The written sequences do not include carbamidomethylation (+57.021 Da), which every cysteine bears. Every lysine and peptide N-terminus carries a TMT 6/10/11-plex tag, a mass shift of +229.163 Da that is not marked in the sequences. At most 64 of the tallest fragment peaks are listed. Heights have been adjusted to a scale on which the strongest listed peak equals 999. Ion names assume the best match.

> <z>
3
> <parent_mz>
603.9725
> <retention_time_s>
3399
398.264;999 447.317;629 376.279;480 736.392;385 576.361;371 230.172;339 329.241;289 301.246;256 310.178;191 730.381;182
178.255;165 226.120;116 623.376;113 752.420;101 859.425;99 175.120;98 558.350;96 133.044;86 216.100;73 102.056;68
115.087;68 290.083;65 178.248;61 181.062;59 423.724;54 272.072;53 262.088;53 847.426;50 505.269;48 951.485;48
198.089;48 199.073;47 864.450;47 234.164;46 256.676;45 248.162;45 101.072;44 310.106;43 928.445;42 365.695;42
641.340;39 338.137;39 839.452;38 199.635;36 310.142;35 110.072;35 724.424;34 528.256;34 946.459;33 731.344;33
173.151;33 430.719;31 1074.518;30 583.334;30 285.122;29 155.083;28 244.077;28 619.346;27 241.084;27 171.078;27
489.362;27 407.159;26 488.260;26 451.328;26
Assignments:
ion	m/z
y1	376.28
y2	447.32
y3	576.36
y4	736.39
y5	864.45
y6	951.49
b1	329.24
b4	730.38
b5	859.43
b6	946.46
b7	1074.52
y3-H2O	558.35
y5-NH3	847.43
y5-H2O^2	423.72
b6-H2O	928.45
a1	301.25
int SQ-H2O	198.09
int SQ	216.10
int CE-CO	262.09
int CE-H2O	272.07
int CE	290.08
Imm-Q	101.07
Imm-E	102.06
Imm-C(cam)	133.04
cleaved tag	230.17
Suggested sequence: VCP[+15.9949]QESQCEAK
Match confidence: 75%
Observed mass: 1808.896 Da

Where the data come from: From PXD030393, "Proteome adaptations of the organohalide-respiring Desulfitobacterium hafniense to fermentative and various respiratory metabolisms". Sample source (organism): Desulfitobacterium hafniense DCB-2. Proteolysis was carried out with trypsin. Fragmentation was carried out by HCD, with Orbitrap Fusion Lumos as the instrument.